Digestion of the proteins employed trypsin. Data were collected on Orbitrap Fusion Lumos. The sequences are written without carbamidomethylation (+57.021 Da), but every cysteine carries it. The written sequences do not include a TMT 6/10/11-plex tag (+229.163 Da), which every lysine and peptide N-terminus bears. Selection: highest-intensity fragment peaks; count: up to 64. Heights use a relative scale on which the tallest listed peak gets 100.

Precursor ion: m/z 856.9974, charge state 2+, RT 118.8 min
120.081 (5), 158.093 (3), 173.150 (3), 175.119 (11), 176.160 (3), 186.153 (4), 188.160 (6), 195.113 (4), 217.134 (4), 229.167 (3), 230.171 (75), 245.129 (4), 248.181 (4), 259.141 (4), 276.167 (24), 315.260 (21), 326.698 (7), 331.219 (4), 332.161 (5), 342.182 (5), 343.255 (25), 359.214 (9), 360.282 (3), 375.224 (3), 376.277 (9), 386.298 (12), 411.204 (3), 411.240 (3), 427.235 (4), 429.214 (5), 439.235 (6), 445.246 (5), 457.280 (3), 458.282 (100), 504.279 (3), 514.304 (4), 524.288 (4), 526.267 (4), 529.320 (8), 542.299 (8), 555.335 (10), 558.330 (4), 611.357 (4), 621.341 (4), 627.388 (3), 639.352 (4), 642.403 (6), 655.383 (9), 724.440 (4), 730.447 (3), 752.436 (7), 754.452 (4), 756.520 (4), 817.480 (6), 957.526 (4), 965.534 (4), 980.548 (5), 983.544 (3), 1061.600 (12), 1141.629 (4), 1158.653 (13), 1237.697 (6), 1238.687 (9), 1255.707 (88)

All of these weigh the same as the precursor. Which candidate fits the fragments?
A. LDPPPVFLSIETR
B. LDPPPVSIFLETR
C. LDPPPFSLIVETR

Chosen: C (LDPPPFSLIVETR).

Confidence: 0.99
Explained peaks:
ion	m/z
b2	458.282
y11	1255.707
tag ion	230.171
b1	343.255
y2	276.167
a1	315.260
y10	1158.653
y9	1061.600
y1	175.119
b3	555.335
y11-NH3	1238.687
PPFSLI internal	655.383
PPFSL internal	542.299
y11-H2O	1237.697
PPPF internal	439.235
y7	817.480
PFS internal	332.161
PPF internal	342.182
PFSL internal	445.246
PPFS internal	429.214
immonium F	120.081
PPPFSL internal	639.352
b7-H2O	965.534
y2-NH3	259.141
PP internal	195.113
PPPFS internal	526.267
y10-NH3	1141.629
PF-CO internal	217.134
PF internal	245.129
PFSLI internal	558.330
y4	504.279
y6	730.447
y1-NH3	158.093
b7	983.544
Probable co-eluting peptide: ELGIWEPLAVK, 2+, precursor 857.02. Ions: y1 376.277, b3 529.320, b4 642.403, y5 756.520, b6 957.526